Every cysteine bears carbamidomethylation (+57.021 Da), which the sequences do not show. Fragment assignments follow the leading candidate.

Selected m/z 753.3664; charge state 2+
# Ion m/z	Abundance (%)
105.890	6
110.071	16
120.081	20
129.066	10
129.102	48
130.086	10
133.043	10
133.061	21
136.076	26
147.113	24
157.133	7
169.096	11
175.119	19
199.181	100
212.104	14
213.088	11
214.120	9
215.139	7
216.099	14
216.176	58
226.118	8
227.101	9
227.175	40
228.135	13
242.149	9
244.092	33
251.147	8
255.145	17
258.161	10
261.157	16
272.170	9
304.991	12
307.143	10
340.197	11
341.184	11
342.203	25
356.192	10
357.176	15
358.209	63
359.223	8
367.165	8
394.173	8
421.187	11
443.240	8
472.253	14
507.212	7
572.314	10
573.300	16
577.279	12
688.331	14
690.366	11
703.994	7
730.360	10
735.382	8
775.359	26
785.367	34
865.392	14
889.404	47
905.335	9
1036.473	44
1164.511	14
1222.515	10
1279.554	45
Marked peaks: 147.113 is y_1 +K, 261.157 is y_2 +N, 358.209 is y_3 +P, 472.253 is y_4 +N, 573.300 is y_5 +T, 688.331 is y_6 +D, 775.359 is y_7 +S, 889.404 is y_8 +N, 1036.473 is y_9 +F, 1279.554 is y_11 +DQ, 227.175 is b_2 +IL, 342.203 is b_3 +D, 129.102 is y_1-H2O, 130.086 is y_1-NH3, 340.197 is y_3-H2O, 341.184 is y_3-NH3, 199.181 is a_2, 212.104 is NP internal, 216.099 is TN internal, 244.092 is DQ internal, 357.176 is LDQ internal, 120.081 is immonium F
Candidates, best first:
1. ILDQFNSDTNPNK (high, 99%)
PTMs: none
Elemental formula: C64H100N18O24
Mass error: +1.6 ppm
Share of listed intensity explained: 56%
Measured neutral mass: 1504.718 Da
Order taken from the database: none

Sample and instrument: Protease: trypsin. Measured on Q Exactive HF-X (HCD).